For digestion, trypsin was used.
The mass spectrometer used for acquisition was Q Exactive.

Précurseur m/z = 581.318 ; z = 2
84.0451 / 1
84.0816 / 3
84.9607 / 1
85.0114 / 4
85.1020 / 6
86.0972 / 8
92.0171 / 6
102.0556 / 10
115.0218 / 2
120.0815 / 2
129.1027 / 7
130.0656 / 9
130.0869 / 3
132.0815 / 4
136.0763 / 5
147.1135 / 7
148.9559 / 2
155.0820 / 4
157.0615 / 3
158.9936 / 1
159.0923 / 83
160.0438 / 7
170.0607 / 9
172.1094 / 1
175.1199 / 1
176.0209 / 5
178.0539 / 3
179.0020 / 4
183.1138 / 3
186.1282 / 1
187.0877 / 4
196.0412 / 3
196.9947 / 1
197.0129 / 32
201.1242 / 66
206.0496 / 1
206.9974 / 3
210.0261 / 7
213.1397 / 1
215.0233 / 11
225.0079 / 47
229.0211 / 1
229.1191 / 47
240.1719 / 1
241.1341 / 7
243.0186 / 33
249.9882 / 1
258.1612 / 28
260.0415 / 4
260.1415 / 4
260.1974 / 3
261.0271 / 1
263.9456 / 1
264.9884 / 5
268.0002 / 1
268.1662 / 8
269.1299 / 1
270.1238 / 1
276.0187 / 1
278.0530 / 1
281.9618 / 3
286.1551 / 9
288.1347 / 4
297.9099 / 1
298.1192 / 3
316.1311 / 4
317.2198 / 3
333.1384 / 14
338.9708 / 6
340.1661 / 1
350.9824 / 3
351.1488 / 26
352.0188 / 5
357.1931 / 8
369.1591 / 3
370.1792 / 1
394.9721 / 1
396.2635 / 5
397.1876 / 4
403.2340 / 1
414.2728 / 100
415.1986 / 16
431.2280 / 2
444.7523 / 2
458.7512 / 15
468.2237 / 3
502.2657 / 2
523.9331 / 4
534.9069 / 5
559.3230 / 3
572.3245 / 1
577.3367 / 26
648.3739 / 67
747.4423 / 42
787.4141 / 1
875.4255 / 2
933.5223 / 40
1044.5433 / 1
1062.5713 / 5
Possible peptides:
* VEWVAYPGLK (firm, 99%)
Modified residues: none; Formula: C57H84N12O14; Share of listed intensity explained: 65%; Bond coverage: 9 of 9; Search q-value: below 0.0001; Stretches of unproven order: none
Peaks accounted for: 147.1135 y1 +K, 260.1974 y2 +L, 317.2198 y3 +G, 414.2728 y4 +P, 577.3367 y5 +Y, 648.3739 y6 +A, 747.4423 y7 +V, 933.5223 y8 +W, 1062.5713 y9 +E, 229.1191 b2 +VE, 415.1986 b3 +W, 129.1027 y1-H2O, 130.0869 y1-NH3, 396.2635 y4-H2O, 458.7512 y8-NH3++, 397.1876 b3-H2O, 201.1242 a2, 155.0820 internal PG, 258.1612 internal WV-CO, 268.1662 internal PGL, 286.1551 internal WV, 288.1347 internal EW-CO, 298.1192 internal EW-H2O, 316.1311 internal EW, 357.1931 internal WVA, 431.2280 internal VAYP, 84.0451 imm(E-H2O), 84.0816 imm(K-NH3), 86.0972 imm(L/I), 102.0556 imm(E), 136.0763 imm(Y), 159.0923 imm(W)